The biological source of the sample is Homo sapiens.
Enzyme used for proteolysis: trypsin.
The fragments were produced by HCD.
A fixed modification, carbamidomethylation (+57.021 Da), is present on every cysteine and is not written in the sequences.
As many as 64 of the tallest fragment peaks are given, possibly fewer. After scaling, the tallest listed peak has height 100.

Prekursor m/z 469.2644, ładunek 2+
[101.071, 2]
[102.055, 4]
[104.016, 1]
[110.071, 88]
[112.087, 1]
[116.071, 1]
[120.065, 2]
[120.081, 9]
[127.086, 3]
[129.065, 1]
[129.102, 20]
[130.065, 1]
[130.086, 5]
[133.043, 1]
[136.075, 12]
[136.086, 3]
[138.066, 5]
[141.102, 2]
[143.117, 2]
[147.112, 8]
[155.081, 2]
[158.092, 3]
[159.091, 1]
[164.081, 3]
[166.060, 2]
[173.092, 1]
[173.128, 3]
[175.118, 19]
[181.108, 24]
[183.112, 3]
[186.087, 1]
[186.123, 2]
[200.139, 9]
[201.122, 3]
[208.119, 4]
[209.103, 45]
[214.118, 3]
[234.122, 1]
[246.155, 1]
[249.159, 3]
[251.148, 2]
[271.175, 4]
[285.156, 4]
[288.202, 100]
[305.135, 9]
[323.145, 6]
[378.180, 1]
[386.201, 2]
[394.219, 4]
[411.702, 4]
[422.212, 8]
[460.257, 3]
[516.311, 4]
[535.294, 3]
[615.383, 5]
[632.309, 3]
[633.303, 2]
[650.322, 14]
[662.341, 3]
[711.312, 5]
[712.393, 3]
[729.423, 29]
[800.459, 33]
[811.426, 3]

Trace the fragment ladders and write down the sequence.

The 2+ precursor ion, m/z 469.2644, has neutral mass 936.514 Da.

Take water plus a proton (19.018) as the start and read the y series from the C-terminus:
y1 175.118: +156.100 = R
y2 288.202: +113.084 = L/I
y4 516.311: +228.109 = possibly D + L/I, or E + V, or M + P (order not shown)
y5 615.383: +99.072 = V
y6 729.423: +114.040 = N
y7 800.459: +71.036 = A
Interval from the last y ion to the full peptide (MH+): 137.06 = H

b-ion series, N-terminus onward, starting at 1.007 (a proton):
b2 209.103: +208.096 = possibly A + H (order not shown)
b3 323.145: +114.042 = N
b4 422.212: +99.067 = V
b5 535.294: +113.082 = L/I
b6 650.322: +115.028 = D
Beyond the last b ion, up to the whole peptide (MH+, less water): 269.19 = possibly L/I + R (order not shown)

The peptide HANVIDLR is the match, with a theoretical mass of 936.514 Da. These steps cannot tell L from I.

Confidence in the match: 99%
Peak annotations:
imm H: 110.071
imm R-NH3: 112.087
y1-NH3: 158.092
y1: 175.118
a2: 181.108
internal AN: 186.087
internal NV-CO: 186.123
b2: 209.103
internal NV: 214.118
y2-NH3: 271.175
internal ANV: 285.156
y2: 288.202
b3-H2O: 305.135
b3: 323.145
y3-NH3: 386.201
a4: 394.219
b4: 422.212
parent-H2O++: 460.257
y4: 516.311
b5: 535.294
y5: 615.383
b6-H2O: 632.309
b6-NH3: 633.303
b6: 650.322
y6-NH3: 712.393
y6: 729.423
y7: 800.459